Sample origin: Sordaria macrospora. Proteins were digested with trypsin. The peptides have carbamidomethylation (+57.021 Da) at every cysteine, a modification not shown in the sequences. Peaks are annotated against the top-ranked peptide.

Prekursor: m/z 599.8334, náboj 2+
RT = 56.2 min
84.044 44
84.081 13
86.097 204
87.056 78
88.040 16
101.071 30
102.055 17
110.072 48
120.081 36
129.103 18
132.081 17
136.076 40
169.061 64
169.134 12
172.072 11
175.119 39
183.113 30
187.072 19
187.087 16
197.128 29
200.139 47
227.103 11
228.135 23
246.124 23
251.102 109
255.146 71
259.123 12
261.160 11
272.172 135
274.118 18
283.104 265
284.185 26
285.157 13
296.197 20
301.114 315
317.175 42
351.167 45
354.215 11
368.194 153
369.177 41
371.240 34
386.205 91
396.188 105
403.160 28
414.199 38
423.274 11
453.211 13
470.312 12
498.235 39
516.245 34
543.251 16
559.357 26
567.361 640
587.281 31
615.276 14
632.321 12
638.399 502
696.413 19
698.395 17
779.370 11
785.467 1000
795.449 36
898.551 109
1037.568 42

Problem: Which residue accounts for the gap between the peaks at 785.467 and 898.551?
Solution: The peaks are 113.084 apart, matching leucine or isoleucine (L/I) with residue mass 113.084.

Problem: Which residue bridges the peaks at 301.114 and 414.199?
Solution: The gap equals 113.085 and corresponds to leucine or isoleucine (L/I), which has a residue mass of 113.084.

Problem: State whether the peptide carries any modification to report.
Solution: The answer is no.

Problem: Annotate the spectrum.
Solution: 785.467 y7 | 567.361 y5 | 638.399 y6 | 301.114 b3 | 283.104 b3-H2O | 86.097 Imm-L/I | 272.172 y2 | 898.551 y8 | 396.188 b4-H2O | 386.205 a4 | 87.056 Imm-N | 255.146 y2-NH3 | 169.061 b2-H2O | 200.139 int NI-CO | 84.044 Imm-E-H2O | 175.119 y1 | 414.199 b4 | 120.081 Imm-F | 371.240 y3 | 197.128 int PV | 284.185 y5(2+) | 228.135 int NI | 296.197 int PVV | 187.072 b2 | 102.055 a1 | 543.251 b5-H2O | 615.276 b6-NH3 | 285.157 int GNI | 470.312 y4 | 169.134 int PV-CO | 354.215 y3-NH3 | 172.072 int GN | 261.160 int IF

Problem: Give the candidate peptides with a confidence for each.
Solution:
- EGNIFAPVVPR (high, 99%)

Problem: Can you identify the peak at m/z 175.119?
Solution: It is y1 at m/z 175.119: the last residue (R), charge 1+.

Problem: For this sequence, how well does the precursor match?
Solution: Theory gives m/z 599.8326; the error is then +1.4 ppm.

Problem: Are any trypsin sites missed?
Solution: No site was missed.

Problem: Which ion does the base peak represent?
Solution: m/z 785.467, ion y7, the last 7 residues (FAPVVPR), charge 1+.